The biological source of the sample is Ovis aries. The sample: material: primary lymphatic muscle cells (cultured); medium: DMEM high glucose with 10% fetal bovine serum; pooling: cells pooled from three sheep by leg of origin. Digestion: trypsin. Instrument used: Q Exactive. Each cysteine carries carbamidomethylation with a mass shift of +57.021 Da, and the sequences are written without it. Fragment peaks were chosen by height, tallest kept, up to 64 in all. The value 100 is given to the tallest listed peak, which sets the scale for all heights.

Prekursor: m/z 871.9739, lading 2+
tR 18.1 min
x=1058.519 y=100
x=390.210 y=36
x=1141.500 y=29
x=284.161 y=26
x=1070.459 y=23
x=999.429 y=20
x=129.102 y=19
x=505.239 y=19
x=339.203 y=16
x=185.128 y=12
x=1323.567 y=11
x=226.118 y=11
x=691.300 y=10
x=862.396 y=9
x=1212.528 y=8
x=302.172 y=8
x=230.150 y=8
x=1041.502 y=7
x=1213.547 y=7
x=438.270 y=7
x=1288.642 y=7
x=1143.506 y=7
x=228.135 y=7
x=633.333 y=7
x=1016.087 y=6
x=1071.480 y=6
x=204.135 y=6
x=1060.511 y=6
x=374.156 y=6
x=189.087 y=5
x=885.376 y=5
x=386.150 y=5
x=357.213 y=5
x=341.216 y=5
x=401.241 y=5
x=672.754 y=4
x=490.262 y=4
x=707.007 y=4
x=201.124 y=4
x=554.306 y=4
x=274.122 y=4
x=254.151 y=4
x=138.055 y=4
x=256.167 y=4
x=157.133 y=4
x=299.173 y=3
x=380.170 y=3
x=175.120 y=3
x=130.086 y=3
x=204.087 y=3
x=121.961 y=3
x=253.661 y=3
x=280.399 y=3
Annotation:
1058.519,y(11)
390.210,y(4)
284.161,TVT-H2O internal
505.239,y(5)
339.203,b(4)-H2O
185.128,b(2)
862.396,y(9)
302.172,TVT internal
230.150,TK internal
1041.502,y(11)-NH3
438.270,b(5)-H2O
633.333,y(6)
357.213,b(4)
201.124,TV internal
254.151,PVG internal
256.167,b(3)
157.133,a(2)
175.120,y(1)
Potential peptides:
1. ALATVTKPVGGDKN(+0.98)GGTR - 0.99
Modified residues: deamidation on N14
Monoisotopic mass: 1741.9323 Da
Bonds covered: 9 of 17
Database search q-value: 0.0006
Order not fixed by the main ion series: A1-L2, V5-K7, P8-V9, G10-D12, G15-T17